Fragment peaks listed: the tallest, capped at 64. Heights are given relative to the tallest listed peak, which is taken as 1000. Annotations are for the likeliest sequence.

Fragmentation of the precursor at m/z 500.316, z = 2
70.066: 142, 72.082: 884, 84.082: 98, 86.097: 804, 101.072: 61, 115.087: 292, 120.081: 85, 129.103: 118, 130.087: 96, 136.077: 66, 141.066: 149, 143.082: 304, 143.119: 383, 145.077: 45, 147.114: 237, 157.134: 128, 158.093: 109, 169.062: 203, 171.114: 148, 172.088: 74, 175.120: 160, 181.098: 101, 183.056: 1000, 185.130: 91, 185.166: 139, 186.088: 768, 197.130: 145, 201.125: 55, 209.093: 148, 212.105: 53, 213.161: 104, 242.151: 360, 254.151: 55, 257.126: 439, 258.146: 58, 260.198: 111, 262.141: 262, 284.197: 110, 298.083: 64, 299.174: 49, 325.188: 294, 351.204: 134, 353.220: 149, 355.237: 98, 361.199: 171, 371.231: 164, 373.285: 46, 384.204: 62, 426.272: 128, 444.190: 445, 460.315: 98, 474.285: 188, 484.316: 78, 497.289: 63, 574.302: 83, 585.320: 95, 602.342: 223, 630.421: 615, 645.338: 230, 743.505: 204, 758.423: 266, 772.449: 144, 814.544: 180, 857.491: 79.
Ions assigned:
y(1) +K: 147.114
y(2) +I: 260.198
y(3) +L: 373.285
y(4) +S: 460.315
y(6) +GI: 630.421
y(7) +I: 743.505
y(8) +A: 814.544
b(2) +AN: 186.088
b(3) +A: 257.126
y(1)-H2O: 129.103
y(1)-NH3: 130.087
b(2)-NH3: 169.062
a(2): 158.093
AIG internal: 242.151
GIS internal: 258.146
IGI internal: 284.197
NAI internal: 299.174
AIGI internal: 355.237
IGIS internal: 371.231
K-NH3 immonium: 84.082
L/I immonium: 86.097
Plausible peptides: {"ANAIGISLIK": 0.99}
Modified residues: none | Molecular formula: C45H82N12O13 | Backbone bonds with an ion: 7 of 9 | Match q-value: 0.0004 | Taxon: Equus caballus | Neutral mass: 998.617 Da | Stretches of unproven order: A1-N2, G5-I6

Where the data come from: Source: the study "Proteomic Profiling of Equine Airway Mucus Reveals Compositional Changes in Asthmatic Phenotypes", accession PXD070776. Organism: Equus caballus. Experimental condition: material: airway mucus from bronchoalveolar lavage fluid; extract: Alcian Blue precipitated mucus pellet, FASP tryptic digest. Digest: trypsin. Run on Q Exactive HF, fragmented with HCD.